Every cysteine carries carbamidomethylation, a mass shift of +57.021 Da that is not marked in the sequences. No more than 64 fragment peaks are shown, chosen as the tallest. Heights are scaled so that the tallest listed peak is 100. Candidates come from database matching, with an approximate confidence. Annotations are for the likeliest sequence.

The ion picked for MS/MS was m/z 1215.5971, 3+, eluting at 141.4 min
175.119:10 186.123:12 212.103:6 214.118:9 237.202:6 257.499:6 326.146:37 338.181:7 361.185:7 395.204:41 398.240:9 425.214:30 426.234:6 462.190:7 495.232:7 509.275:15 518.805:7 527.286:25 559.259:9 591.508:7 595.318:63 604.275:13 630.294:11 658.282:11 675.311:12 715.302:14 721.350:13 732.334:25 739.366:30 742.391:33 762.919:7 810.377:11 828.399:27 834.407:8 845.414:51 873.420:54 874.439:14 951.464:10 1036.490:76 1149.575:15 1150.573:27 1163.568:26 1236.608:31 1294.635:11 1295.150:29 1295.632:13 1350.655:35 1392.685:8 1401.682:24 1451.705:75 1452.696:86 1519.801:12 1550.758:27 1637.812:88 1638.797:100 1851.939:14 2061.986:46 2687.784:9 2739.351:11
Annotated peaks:
175.119,y(1)
338.181,y(2)
395.204,y(3)
595.318,y(5)
742.391,y(6)
873.420,y(7)
1036.490,y(8)
1149.575,y(9)
1236.608,y(10)
1350.655,y(11)
1451.705,y(12)
1550.758,y(13)
1637.812,y(14)
2061.986,y(18)
1294.635,y(24) 2+
214.118,b(2)
361.185,b(3)
604.275,b(6)
675.311,b(7)
732.334,b(8)
845.414,b(9)
658.282,b(7)-NH3
715.302,b(8)-NH3
828.399,b(9)-NH3
186.123,a(2)
212.103,internal PN
326.146,internal PNN
425.214,internal PNNV
426.234,internal LTPN
527.286,internal PGTGLT
Sequences that fit: {"NVFDGAAGLPDPGTGLTPNNVSVTNSLYMFSLGYR": "confident, 99%"}
Calculated mass: 3643.7617 Da | Intensity explained: 63% | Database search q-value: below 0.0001 | Taxon: Bdellovibrio bacteriovorus | Precursor neutral mass: 3643.769 Da | Stretches of unproven order: N1-V2, D4-A6, P10-D11, P12-T17, P18-V21, S31-L32

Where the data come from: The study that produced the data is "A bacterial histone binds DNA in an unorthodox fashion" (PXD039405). Recorded for this sample: organism: Bdellovibrio bacteriovorus; material: cells; extract: whole cell extract; method: Q Exactive, HCD, 120 min gradient. Proteins were subjected to digestion with trypsin. Fragmentation used: HCD.